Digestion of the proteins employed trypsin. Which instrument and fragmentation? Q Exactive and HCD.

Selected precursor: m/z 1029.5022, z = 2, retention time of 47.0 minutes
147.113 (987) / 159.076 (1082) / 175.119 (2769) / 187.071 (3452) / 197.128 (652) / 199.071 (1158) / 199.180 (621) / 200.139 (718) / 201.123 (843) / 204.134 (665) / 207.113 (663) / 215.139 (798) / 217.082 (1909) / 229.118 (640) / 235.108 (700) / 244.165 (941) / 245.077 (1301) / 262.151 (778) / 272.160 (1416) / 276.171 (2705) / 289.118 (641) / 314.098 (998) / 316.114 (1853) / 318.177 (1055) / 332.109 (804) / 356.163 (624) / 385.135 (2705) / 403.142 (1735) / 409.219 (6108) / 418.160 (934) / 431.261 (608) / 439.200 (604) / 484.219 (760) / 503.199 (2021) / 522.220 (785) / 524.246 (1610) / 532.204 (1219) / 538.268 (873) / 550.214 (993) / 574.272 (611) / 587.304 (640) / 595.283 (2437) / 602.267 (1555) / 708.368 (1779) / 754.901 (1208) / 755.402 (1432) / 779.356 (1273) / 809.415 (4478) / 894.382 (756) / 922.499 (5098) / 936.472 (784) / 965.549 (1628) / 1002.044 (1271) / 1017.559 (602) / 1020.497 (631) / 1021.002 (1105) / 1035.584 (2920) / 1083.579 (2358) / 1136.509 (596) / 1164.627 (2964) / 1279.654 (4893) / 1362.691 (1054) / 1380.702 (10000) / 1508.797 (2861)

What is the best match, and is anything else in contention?
ADESFKTDEIITLADFSR (very high)

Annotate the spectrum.
y12 1380.70, y3 409.22, y8 922.50, y11 1279.65, y7 809.42, b2 187.07, y10 1164.63, y9 1035.58, y13 1508.80, y1 175.12, int. FK 276.17, b4-H2O 385.14, y5 595.28, int. ES 217.08, b3 316.11, y6 708.37, b4 403.14, y4 524.25, y13++ isotope 755.40, int. DE 245.08, b7 779.36, b5-H2O 532.20, y13++ 754.90, int. ES-H2O 199.07, precursor-H2O++ isotope 1021.00, a2 159.08, y12-H2O 1362.69, int. DES-H2O 314.10, b5 550.21, int. DES 332.11, int. IT 215.14, a5 522.22, y16++ 936.47, y2 262.15, b8 894.38, int. SF 235.11, int. SF-CO 207.11, int. IT-H2O 197.13, precursor-H2O++ 1020.50, b10 1136.51

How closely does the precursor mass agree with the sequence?
Taking 1029.5049 as the calculated m/z, the error equals -2.7 ppm.